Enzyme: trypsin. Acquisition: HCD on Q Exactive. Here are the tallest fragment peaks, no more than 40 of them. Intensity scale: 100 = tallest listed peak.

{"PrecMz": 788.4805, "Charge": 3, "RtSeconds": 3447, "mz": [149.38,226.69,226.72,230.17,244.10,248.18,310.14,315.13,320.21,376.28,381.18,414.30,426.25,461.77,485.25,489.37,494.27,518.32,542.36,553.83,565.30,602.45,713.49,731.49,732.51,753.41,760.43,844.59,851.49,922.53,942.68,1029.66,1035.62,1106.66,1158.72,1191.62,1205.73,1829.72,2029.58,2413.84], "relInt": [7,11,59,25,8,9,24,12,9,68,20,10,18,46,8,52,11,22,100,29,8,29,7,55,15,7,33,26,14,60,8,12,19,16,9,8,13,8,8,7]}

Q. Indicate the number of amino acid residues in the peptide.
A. The peptide is 18 residues long.

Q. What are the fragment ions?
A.
  230.17 intact tag
  244.10 internal-EN
  310.14 internal-PPD
  315.13 internal-ENA
  376.28 y1
  381.18 internal-PPDA
  414.30 b2
  489.37 y2
  494.27 internal-PPDAL
  542.36 b3
  565.30 internal-PPDALA
  602.45 y3
  713.49 y4-H2O
  731.49 y4
  732.51 y4 isotope
  844.59 y5
  851.49 b6
  922.53 b7
  1029.66 y7
  1035.62 b8
  1106.66 b9
  1158.72 y8
  1205.73 b10

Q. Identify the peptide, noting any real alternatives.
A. [TMT6plex]-ALQPPDALAVENAIELLK[TMT6plex]
How sure: 99%

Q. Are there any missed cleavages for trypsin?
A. No missed sites.

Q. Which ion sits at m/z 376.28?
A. It is y1 at m/z 376.28: the last residue (K), charge 1+.